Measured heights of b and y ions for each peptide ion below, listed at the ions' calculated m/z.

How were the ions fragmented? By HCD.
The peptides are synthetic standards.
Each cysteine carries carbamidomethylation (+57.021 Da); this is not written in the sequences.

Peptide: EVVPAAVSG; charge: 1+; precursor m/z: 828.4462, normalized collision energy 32
163.071 (0.100) (y2)
229.118 (0.390) (b2)
262.140 (0.050) (y3)
328.187 (0.170) (b3)
333.177 (0.060) (y4)
425.239 (0.060) (b4)
496.277 (0.060) (b5)
501.267 (1.000) (y6)
567.314 (0.530) (b6)
600.335 (0.110) (y7)
666.382 (0.080) (b7)

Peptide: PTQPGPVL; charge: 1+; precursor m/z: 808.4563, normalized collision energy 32
199.108 (0.010) (b2)
327.166 (0.070) (b3)
328.223 (0.170) (y3)
385.245 (0.080) (y4)
424.219 (0.020) (b4)
481.241 (0.040) (b5)
482.297 (1.000) (y5)
610.356 (0.020) (y6)
677.362 (0.040) (b7)

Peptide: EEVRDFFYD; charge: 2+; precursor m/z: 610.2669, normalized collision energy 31
134.045 (0.170) (y1)
259.092 (0.090) (b2)
297.108 (0.530) (y2)
358.161 (0.010) (b3)
388.682 (0.030) (b6(2+))
514.262 (0.030) (b4)
629.289 (0.080) (b5)
776.357 (0.310) (b6)
862.373 (0.130) (y6)
923.426 (1.000) (b7)
961.441 (0.120) (y7)
1086.489 (0.060) (b8)

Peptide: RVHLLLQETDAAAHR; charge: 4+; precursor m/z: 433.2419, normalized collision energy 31
156.593 (0.060) (y2(2+))
175.119 (0.640) (y1)
192.111 (0.080) (y3(2+))
197.121 (0.140) (b3(2+))
227.630 (0.120) (y4(2+))
253.664 (0.350) (b4(2+))
263.148 (0.310) (y5(2+))
310.206 (0.350) (b5(2+))
312.178 (0.330) (y2)
320.662 (0.120) (y6(2+))
366.748 (0.370) (b6(2+))
371.186 (0.130) (y7(2+))
383.215 (0.990) (y3)
393.236 (1.000) (b3)
430.777 (0.600) (b7(2+))
454.252 (0.850) (y4)
495.298 (0.350) (b8(2+))
499.736 (0.050) (y9(2+))
506.320 (0.760) (b4)
525.289 (0.720) (y5)
545.822 (0.050) (b9(2+))
556.278 (0.070) (y10(2+))
603.336 (0.420) (b10(2+))
619.404 (0.710) (b5)
638.854 (0.040) (b11(2+))
640.316 (0.600) (y6)
732.488 (0.460) (b6)
741.364 (0.270) (y7)
860.547 (0.060) (b7)
870.406 (0.320) (y8)

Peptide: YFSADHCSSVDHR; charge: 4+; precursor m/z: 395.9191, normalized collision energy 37
156.593 (0.030) (y2(2+))
175.119 (0.290) (y1)
214.106 (0.010) (y3(2+))
312.178 (1.000) (y2)
427.205 (0.100) (y3)
499.217 (0.030) (y8(2+))
526.273 (0.030) (y4)
613.305 (0.040) (y5)
700.337 (0.090) (y6)
860.368 (0.100) (y7)

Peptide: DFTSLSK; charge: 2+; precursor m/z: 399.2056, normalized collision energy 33
147.113 (0.560) (y1)
234.145 (0.750) (y2)
263.103 (0.180) (b2)
347.229 (0.240) (y3)
364.150 (0.020) (b3)
434.261 (0.400) (y4)
535.309 (1.000) (y5)
682.377 (0.030) (y6)

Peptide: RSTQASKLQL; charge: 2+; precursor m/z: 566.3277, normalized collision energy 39
132.102 (0.070) (y1)
244.140 (0.070) (b2)
260.160 (0.240) (y2)
345.188 (0.030) (b3)
373.245 (0.020) (y3)
436.751 (0.510) (b8(2+))
473.247 (0.220) (b4)
500.780 (0.110) (b9(2+))
544.284 (0.570) (b5)
631.316 (0.870) (b6)
759.411 (1.000) (b7)
872.495 (0.370) (b8)

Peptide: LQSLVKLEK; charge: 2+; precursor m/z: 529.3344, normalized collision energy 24
147.113 (0.070) (y1)
242.150 (0.490) (b2)
276.155 (0.020) (y2)
329.182 (0.070) (b3)
389.239 (0.030) (y3)
408.763 (0.040) (y7(2+))
442.266 (0.020) (b4)
472.792 (0.170) (y8(2+))
517.334 (0.070) (y4)
616.403 (0.100) (y5)
729.487 (0.090) (y6)
782.513 (0.030) (b7)
816.519 (1.000) (y7)
911.556 (0.070) (b8)
944.578 (0.040) (y8)

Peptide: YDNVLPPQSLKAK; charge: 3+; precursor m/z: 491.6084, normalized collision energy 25
147.113 (0.020) (y1)
218.150 (0.020) (y2)
279.098 (0.180) (b2)
346.245 (0.010) (y3)
386.240 (0.070) (y7(2+))
393.140 (0.150) (b3)
434.766 (1.000) (y8(2+))
459.329 (0.020) (y4)
491.308 (0.380) (y9(2+))
492.209 (0.140) (b4)
540.842 (0.040) (y10(2+))
546.361 (0.100) (y5)
597.864 (0.170) (y11(2+))
605.293 (0.110) (b5)
655.377 (0.130) (y12(2+))
674.420 (0.050) (y6)
702.346 (0.020) (b6)
771.472 (0.220) (y7)
868.525 (0.320) (y8)
981.609 (0.040) (y9)

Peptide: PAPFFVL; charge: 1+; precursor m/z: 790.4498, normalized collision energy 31
169.097 (0.420) (b2)
231.170 (0.080) (y2)
266.150 (0.260) (b3)
378.239 (0.160) (y3)
413.218 (0.600) (b4)
560.287 (0.960) (b5)
622.360 (1.000) (y5)
659.355 (0.430) (b6)
693.397 (0.120) (y6)

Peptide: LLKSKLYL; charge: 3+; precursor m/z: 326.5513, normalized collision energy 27
132.102 (1.000) (y1)
227.175 (0.240) (b2)
285.702 (0.020) (b5(2+))
295.165 (0.290) (y2)
312.192 (0.020) (y5(2+))
342.244 (0.060) (b6(2+))
355.270 (0.060) (b3)
376.239 (0.420) (y6(2+))
408.249 (0.050) (y3)
423.776 (0.260) (b7(2+))
432.781 (0.640) (y7(2+))
442.302 (0.100) (b4)
536.344 (0.060) (y4)
570.397 (0.250) (b5)
623.376 (0.980) (y5)
683.481 (0.140) (b6)
751.471 (0.440) (y6)

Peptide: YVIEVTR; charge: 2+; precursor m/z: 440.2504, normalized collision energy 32
175.119 (0.250) (y1)
263.139 (0.140) (b2)
276.167 (0.050) (y2)
375.235 (0.170) (y3)
504.278 (0.310) (y4)
617.362 (1.000) (y5)
716.430 (0.170) (y6)

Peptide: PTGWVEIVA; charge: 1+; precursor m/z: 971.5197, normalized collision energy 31
189.123 (0.030) (y2)
199.108 (0.180) (b2)
256.129 (0.310) (b3)
442.208 (0.870) (b4)
541.277 (0.640) (b5)
670.320 (1.000) (b6)
783.404 (0.590) (b7)
882.472 (0.120) (b8)

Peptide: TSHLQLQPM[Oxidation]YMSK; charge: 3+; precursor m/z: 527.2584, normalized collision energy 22
147.113 (0.020) (y1)
234.145 (0.020) (y2)
284.148 (0.040) (b5(2+))
326.146 (0.020) (b3)
340.690 (0.130) (b6(2+))
365.185 (0.010) (y3)
386.672 (0.440) (y6(2+))
404.719 (0.350) (b7(2+))
439.230 (0.020) (b4)
450.701 (0.010) (y7(2+))
526.763 (0.130) (b9(2+))
528.249 (0.040) (y4)
567.289 (0.200) (b5)
608.295 (0.010) (b10(2+))
675.284 (0.030) (y5)
680.373 (0.200) (b6)
696.344 (0.020) (y11(2+))
772.337 (1.000) (y6)
808.431 (0.140) (b7)
900.395 (0.020) (y7)